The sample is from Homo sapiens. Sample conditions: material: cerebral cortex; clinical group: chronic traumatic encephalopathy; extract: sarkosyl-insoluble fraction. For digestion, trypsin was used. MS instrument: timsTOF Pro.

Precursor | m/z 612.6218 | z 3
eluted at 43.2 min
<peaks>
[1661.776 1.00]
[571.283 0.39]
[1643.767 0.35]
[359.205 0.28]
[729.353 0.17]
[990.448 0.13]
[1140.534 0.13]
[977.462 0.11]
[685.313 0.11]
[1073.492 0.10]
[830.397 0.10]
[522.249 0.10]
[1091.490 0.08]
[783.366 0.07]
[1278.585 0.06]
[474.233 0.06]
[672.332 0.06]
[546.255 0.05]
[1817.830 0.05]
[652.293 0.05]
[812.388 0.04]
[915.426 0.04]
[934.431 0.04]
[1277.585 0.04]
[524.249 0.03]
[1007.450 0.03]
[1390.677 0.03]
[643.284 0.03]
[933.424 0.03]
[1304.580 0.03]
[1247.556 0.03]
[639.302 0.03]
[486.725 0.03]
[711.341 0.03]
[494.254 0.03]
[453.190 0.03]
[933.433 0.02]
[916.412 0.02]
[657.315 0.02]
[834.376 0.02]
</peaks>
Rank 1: SSPC[Propionamide]IHYFTGTPDPSR
Conf.: 0.99
Runners-up: none in contention
Modified residues: propionamide on C4; Calculated mass: 1834.8308 Da; Mass error: +6.9 ppm; Explained intensity: 77%; Bond coverage: 12 of 15; Source protein: Secernin-1 (SCRN1, Q12765); Taxon: Homo sapiens
Ion assignments: 359.205 = y3; 474.233 = y4; 522.249 = y13^3+; 571.283 = y5; 639.302 = y11^2+; 672.332 = y6; 685.313 = internal PC[Propionamide]IHY; 711.341 = y7-H2O; 729.353 = y7; 812.388 = y8-H2O; 830.397 = y8; 977.462 = y9; 1140.534 = y10; 1247.556 = b11-H2O; 1277.585 = y11; 1278.585 = y11 13C; 1390.677 = y12; 1643.767 = y14-H2O; 1661.776 = y14